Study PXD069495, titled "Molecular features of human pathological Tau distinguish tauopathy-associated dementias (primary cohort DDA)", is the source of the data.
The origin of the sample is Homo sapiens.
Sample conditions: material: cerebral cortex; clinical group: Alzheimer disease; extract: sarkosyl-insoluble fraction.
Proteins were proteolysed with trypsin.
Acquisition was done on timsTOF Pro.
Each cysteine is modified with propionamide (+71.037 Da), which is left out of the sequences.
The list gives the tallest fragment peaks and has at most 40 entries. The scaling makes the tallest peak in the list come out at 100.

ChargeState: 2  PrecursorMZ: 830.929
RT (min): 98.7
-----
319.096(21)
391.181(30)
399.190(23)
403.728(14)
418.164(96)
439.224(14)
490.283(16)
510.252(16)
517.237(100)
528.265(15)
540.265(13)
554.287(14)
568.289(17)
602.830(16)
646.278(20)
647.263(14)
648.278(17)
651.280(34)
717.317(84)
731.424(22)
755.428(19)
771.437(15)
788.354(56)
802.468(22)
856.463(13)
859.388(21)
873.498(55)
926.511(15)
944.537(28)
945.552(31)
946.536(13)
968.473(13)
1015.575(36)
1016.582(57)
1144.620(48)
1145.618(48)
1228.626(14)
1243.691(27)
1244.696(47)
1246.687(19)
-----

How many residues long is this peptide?
Its length is 15 residues.

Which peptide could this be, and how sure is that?
1. (ac)-M(ox)EVVEAAAAQLETLK, probability 99%

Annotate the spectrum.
{"b4": 517.237, "b3": 418.164, "b6": 717.317, "b7": 788.354, "y8": 873.498, "y11": 1144.620, "y11 M+1": 1145.618, "y10": 1015.575, "y9": 944.537, "y12": 1243.691, "y7": 802.468, "y6": 731.424, "b2": 319.096, "b8": 859.388, "b5": 646.278, "y4": 490.283, "y8-NH3": 856.463}

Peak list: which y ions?
y4, y6, y7, y8, y9, y10, y11 and y12.

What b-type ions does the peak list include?
b2, b3, b4, b5, b6, b7 and b8.

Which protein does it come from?
H/ACA ribonucleoprotein complex non-core subunit NAF1 (NAF1, Q96HR8), residues 1 to 15.